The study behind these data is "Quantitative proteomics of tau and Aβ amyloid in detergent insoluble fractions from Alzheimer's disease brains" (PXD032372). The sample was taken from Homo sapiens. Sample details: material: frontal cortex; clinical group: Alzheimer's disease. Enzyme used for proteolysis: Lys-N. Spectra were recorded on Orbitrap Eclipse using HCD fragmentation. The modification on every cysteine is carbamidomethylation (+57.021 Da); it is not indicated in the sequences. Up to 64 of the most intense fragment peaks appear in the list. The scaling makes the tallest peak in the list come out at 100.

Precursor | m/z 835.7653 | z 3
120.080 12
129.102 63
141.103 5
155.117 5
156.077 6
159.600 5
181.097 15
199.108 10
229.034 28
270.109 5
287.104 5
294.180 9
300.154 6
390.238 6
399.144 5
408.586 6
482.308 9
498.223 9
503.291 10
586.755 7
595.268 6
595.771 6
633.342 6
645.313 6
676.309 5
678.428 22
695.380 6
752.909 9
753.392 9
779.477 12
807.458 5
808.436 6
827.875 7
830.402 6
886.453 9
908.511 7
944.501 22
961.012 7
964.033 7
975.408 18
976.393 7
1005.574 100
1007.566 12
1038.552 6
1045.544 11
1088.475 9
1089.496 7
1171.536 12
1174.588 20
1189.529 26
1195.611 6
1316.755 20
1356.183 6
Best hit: KQASEDSNDLTPTLPETPVPLPR
Est. probability: 90%
Modified residues: none | Formula: C108H177N29O39 | Bonds covered: 8 of 22 | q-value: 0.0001 | Protein: Arf-GAP with SH3 domain, ANK repeat and PH domain-containing protein 1 (ASAP1, Q9ULH1) | Location: 1038-1060 | Taxon: Homo sapiens | Precursor neutral mass: 2504.274 Da | Order taken from the database: K1-D9, P12-L14, P18-V19, P20-R23
Interpreted peaks: {"120.080": "b2-H2O^2+", "181.097": "int TP-H2O", "199.108": "int TP", "294.180": "int PVP", "300.154": "int TPT", "390.238": "y7^2+", "482.308": "y4", "503.291": "y9^2+", "586.755": "b11-NH3^2+", "595.268": "b11^2+", "595.771": "b11^2+ isotope", "678.428": "y6", "779.477": "y7", "908.511": "y8", "975.408": "b9", "1005.574": "y9", "1088.475": "b10", "1171.536": "b11-H2O", "1189.529": "b11", "1316.755": "y12"}